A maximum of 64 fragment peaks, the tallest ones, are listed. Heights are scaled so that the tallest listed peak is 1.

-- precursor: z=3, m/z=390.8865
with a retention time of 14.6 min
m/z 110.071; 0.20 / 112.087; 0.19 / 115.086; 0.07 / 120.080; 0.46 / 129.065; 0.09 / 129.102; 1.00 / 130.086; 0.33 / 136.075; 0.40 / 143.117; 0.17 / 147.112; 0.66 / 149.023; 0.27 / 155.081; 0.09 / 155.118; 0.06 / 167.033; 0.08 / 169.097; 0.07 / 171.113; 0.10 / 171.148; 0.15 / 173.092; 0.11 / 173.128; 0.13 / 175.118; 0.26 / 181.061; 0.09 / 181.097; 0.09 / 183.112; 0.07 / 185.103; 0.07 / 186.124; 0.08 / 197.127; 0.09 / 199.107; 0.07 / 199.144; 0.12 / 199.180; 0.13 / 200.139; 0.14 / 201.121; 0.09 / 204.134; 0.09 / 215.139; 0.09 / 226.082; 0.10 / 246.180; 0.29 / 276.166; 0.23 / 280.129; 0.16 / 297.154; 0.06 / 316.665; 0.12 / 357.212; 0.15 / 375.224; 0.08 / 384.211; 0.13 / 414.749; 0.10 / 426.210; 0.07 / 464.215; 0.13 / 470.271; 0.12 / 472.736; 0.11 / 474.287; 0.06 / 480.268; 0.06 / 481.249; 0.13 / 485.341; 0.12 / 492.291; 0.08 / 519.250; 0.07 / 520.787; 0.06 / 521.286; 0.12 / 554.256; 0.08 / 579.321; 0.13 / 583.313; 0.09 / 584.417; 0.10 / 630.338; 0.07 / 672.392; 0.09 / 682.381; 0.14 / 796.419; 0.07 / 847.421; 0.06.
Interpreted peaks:
147.112	y1
246.180	y2
375.224	y3
474.287	y4
672.392	y6
414.749	y7^2+
796.419	b7
129.102	y1-H2O
130.086	y1-NH3
357.212	y3-H2O
226.082	b2-H2O
481.249	b4-H2O
112.087	immonium R-NH3
Best hit: ENVRPTVEVK (99%)
Modified residues: none | Matched intensity: 34% | Bond coverage: 6 of 9 | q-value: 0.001 | Neutral mass: 1169.638 Da

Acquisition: Sample details: organism: human gut metagenome; material: feces (ex vivo cultured gut microbiota). Cleaved with trypsin. Spectra from Orbitrap Exploris 480, fragmentation method HCD.